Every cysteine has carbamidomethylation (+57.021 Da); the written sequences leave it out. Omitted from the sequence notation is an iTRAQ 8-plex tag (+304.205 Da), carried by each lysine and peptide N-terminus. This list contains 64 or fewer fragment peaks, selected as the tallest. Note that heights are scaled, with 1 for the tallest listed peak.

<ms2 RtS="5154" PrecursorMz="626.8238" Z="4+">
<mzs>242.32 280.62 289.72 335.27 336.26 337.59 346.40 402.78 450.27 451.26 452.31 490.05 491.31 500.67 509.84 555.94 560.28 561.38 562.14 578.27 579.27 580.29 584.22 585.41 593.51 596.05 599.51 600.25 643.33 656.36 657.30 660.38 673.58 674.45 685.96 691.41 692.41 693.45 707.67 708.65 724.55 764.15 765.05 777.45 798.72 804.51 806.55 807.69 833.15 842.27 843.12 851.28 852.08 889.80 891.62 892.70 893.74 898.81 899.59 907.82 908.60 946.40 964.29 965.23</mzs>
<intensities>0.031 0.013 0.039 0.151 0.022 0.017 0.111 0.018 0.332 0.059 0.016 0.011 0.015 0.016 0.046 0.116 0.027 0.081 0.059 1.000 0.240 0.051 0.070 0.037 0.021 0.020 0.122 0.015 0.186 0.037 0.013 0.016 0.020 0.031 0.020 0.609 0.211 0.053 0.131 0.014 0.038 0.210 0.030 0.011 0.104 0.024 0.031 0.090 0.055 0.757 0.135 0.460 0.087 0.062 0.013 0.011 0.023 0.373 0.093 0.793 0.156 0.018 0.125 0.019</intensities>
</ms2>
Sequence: ADAEDLLHPFLSSILQDCR
Reliability: confident, 99%
Modified residues: only the fixed ones
Elemental formula: C102[13C]7H174N29[15N]O35S
Mass error: -0.9 ppm
Bond coverage: 8 of 18
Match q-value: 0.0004
Neutral mass: 2503.266 Da
Order taken from the database: A1-D5, L6-F10, C18-R19
Explained peaks: 289.72: y4^2+ | 335.27: y2 | 346.40: y5^2+ or b4^2+ | 450.27: y3 | 451.26: y3 isotope | 560.28: y4-H2O | 578.27: y4 | 579.27: y4 isotope | 691.41: y5 or b4 | 707.67: b10^2+ | 764.15: b11^2+ | 798.72: b12-H2O^2+ | 804.51: y6 | 806.55: b5 | 807.69: b12^2+ | 842.27: b13-H2O^2+ | 851.28: b13^2+ | 898.81: b14-H2O^2+ or y15-H2O^2+ | 907.82: y15^2+ or b14^2+ | 964.29: b15^2+

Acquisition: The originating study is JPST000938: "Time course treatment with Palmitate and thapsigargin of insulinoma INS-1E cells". Sample species: Rattus rattus. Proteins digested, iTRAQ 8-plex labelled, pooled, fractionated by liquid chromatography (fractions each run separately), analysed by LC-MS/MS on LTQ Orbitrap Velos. Recorded for this sample: material: INS-1E insulinoma cells; strain: INS-1E. Protease used: trypsin. These are CID spectra acquired on LTQ Orbitrap Velos. Fragments were measured at unit resolution, so match them within 0.5 m/z.